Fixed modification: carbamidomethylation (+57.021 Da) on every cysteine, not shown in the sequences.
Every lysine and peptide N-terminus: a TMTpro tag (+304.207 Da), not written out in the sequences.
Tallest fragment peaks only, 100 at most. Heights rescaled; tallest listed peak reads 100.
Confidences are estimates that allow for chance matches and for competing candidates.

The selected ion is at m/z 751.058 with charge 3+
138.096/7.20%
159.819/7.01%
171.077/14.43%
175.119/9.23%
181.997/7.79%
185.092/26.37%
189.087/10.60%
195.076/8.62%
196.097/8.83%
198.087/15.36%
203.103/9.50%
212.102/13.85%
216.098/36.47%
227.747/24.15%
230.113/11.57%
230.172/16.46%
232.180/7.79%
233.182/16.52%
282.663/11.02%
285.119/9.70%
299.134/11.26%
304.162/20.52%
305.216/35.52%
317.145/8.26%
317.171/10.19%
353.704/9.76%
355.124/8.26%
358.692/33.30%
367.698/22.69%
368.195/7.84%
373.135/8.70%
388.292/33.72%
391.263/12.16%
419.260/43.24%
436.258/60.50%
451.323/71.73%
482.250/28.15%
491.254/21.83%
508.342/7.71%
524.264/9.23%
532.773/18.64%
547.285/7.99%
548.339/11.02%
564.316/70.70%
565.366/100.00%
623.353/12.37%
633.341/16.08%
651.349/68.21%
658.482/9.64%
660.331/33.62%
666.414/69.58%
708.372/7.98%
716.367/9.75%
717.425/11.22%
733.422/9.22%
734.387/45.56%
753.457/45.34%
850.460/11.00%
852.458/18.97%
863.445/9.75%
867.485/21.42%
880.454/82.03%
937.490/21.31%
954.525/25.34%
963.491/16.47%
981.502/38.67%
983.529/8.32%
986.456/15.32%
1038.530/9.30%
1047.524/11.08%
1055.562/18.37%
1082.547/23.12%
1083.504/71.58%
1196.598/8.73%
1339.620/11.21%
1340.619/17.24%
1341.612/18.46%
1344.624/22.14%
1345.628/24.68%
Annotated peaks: 451.323 (y1 +K) | 565.366 (y2 +N) | 666.414 (y3 +T) | 753.457 (y4 +S) | 867.485 (y5 +N) | 954.525 (y6 +S) | 1055.562 (y7 +T) | 436.258 (b1 +M) | 564.316 (b2 +Q) | 651.349 (b3 +S) | 880.454 (b5 +TQ) | 981.502 (b6 +T) | 1082.547 (b7 +T) | 1196.598 (b8 +N) | 548.339 (y2-NH3) | 850.460 (y5-NH3) | 937.490 (y6-NH3) | 1038.530 (y7-NH3) | 547.285 (b2-NH3) | 633.341 (b3-H2O) | 734.387 (b4-H2O) | 963.491 (b6-H2O) | 623.353 (a3) | 852.458 (a5) | 171.077 (int ST-H2O) | 185.092 (int TT-H2O) | 189.087 (int ST) | 198.087 (int QS-H2O) | 203.103 (int TT) | 212.102 (int TQ-H2O) | 216.098 (int QS) | 230.113 (int TQ) | 299.134 (int QST-H2O) | 317.145 (int QST) | 305.216 (cleaved tag)
Call: MQSTQTTNTSNSTNK
Chance of being right: 99%
Alternatives: nothing close
Mods: only the fixed ones
Molecular formula: C78[13C]14H157N23[15N]4O35S
Residues whose order the peaks leave open: T4-Q5

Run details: The sample was sourced from Homo sapiens. Recorded for this sample: material: cells. The peptides come from proteins digested with trypsin. The fragments were produced by HCD.